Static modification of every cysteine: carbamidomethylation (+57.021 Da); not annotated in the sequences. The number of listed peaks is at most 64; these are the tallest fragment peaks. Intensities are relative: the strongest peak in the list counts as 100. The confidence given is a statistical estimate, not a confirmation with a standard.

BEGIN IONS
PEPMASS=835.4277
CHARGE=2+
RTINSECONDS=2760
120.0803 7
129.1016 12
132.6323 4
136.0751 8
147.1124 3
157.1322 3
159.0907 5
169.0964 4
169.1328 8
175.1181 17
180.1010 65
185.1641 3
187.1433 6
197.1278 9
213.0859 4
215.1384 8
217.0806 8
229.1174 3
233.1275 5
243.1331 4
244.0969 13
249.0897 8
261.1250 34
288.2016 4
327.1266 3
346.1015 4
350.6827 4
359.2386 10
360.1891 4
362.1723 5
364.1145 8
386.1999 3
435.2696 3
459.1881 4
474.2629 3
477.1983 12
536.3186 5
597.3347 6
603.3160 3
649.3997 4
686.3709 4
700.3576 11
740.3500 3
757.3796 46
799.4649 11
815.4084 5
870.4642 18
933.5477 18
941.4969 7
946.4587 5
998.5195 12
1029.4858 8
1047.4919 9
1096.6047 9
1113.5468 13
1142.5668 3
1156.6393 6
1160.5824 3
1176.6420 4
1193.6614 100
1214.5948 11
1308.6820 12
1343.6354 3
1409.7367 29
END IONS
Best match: IM(ox)TDPYVGQLTFLR - 0.75; alternatively LM(ox)TDPYVGQLTFIR - 0.15
Explained peaks for the first candidate: 175.1181 is y(1), 288.2016 is y(2), 435.2696 is y(3), 536.3186 is y(4), 649.3997 is y(5), 933.5477 is y(8), 1096.6047 is y(9), 1193.6614 is y(10), 597.3347 is y(10)^2+, 1308.6820 is y(11), 1409.7367 is y(12), 261.1250 is b(2), 362.1723 is b(3), 477.1983 is b(4), 1176.6420 is y(10)-17, 197.1278 is b(2)-64, 459.1881 is b(4)-18, 233.1275 is a(2), 187.1433 is int. LT-28, 213.0859 is int. DP, 215.1384 is int. LT, 217.0806 is int. TD, 249.0897 is int. M(ox)T, 360.1891 is int. PYV, 364.1145 is int. M(ox)TD, 120.0803 is imm. F, 136.0751 is imm. Y

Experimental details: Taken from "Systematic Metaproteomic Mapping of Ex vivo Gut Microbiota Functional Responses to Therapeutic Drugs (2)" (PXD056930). Sample conditions: organism: human gut metagenome; material: feces (ex vivo cultured gut microbiota). The peptides result from digestion with trypsin. MS2 spectra: HCD, acquired on Orbitrap Exploris 480.